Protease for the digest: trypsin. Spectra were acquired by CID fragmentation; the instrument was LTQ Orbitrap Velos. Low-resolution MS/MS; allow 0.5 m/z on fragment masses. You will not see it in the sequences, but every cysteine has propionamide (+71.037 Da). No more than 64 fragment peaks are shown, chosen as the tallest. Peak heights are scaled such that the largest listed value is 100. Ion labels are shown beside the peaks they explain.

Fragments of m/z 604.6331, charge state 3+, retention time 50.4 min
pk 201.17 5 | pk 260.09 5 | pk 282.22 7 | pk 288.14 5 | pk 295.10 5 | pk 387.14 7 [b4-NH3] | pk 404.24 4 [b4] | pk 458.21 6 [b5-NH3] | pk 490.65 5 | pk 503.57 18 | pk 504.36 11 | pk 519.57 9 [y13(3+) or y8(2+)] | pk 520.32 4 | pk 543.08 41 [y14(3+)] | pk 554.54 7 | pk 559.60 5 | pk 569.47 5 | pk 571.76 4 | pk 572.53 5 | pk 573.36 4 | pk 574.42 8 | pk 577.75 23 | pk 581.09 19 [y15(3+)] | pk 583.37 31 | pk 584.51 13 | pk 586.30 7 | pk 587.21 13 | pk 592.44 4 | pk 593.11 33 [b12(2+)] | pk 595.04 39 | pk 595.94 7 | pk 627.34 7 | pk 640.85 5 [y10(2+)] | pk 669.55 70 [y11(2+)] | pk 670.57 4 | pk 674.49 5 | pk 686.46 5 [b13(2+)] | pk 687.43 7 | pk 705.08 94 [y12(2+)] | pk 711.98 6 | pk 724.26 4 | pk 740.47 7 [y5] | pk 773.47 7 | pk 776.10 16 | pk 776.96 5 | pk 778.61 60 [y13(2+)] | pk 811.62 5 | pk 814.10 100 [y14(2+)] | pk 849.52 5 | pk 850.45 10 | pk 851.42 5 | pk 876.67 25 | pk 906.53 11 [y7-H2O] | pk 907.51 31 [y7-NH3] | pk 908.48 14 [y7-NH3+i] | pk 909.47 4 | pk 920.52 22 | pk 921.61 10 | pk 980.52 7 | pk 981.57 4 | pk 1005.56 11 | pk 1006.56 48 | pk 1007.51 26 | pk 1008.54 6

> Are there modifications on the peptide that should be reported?
Yes, it has oxidation on M4.

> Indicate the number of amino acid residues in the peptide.
Residue count: 16.

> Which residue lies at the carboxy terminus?
The residue is arginine (R).

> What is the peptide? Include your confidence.
  ANAM[Oxidation]AGLENIALWHER | 99%

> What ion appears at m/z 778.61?
m/z 778.61 corresponds to y13(2+), i.e. the last 13 residues (MAGLENIALWHER), charge 2+.

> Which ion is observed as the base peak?
What appears at m/z 814.10 is y14(2+), namely the last 14 residues (AMAGLENIALWHER), charge 2+.